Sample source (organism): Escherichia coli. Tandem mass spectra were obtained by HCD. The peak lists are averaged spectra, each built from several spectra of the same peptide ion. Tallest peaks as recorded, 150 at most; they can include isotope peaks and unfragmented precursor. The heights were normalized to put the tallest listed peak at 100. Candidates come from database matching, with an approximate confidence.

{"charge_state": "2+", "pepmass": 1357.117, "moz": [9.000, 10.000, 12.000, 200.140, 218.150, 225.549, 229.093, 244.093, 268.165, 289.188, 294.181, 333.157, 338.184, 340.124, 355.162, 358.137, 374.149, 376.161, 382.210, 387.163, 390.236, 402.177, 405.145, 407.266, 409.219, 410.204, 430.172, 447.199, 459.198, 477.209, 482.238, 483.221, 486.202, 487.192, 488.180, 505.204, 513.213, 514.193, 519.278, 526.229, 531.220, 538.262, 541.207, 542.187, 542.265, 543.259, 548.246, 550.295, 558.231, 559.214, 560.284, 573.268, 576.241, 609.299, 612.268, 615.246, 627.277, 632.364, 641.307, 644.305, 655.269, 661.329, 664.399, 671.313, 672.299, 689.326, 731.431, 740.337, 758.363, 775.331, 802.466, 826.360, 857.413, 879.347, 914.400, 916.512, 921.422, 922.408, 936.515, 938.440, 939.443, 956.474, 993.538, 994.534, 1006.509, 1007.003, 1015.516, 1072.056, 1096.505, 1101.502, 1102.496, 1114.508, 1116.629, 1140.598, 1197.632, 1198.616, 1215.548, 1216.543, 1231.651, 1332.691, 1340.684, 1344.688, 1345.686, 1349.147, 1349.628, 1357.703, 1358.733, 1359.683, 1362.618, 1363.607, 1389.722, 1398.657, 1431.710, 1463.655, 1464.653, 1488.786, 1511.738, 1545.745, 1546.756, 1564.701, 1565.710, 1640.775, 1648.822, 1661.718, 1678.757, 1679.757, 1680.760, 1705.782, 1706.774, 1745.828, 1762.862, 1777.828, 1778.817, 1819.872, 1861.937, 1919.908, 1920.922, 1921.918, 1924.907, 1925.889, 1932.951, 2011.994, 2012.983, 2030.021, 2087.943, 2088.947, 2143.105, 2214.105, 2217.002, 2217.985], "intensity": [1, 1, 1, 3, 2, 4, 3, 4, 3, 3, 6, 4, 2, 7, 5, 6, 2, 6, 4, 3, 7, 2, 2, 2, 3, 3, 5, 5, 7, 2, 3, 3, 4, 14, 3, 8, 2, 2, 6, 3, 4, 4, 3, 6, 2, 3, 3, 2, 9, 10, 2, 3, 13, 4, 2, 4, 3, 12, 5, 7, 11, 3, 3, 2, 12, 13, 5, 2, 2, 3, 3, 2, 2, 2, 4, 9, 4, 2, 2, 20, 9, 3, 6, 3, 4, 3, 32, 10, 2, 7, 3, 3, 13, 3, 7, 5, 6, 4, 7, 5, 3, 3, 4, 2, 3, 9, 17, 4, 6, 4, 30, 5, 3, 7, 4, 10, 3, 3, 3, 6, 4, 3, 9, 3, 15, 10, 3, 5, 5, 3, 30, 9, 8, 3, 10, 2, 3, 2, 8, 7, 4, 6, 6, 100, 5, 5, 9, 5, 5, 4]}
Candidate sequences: {"Q(pyro)VSGM(ox)EYTLC(cam)NSFGFGGTNGSLIFK": "90%"}
Modified residues: cyclisation to pyroglutamate on Q1, oxidation on M5 and carbamidomethylation on C10
Calculated monoisotopic mass: 2712.2200 Da
Backbone bonds with an ion: 13 of 24
Species: Escherichia coli
Stretches of unproven order: Q1-G4, M5-Y7, T8-L9, G17-N19, G20-L22, F24-K25
Fragment matches:
294.181 y2+
355.162 b4+
390.236 y3-NH3+
407.266 y3+
664.399 y6+
936.515 y9+
993.538 y10+
994.534 y10+ M+1
1140.598 y11+
1197.632 y12+
1198.616 y12+ M+1
1344.688 y13+
1345.686 y13+ M+1
1431.710 y14+
1545.745 y15+
1546.756 y15+ M+1
1705.782 y16+
1706.774 y16+ M+1
1919.908 y18+
1920.922 y18+ M+1
1921.918 y18+ M+2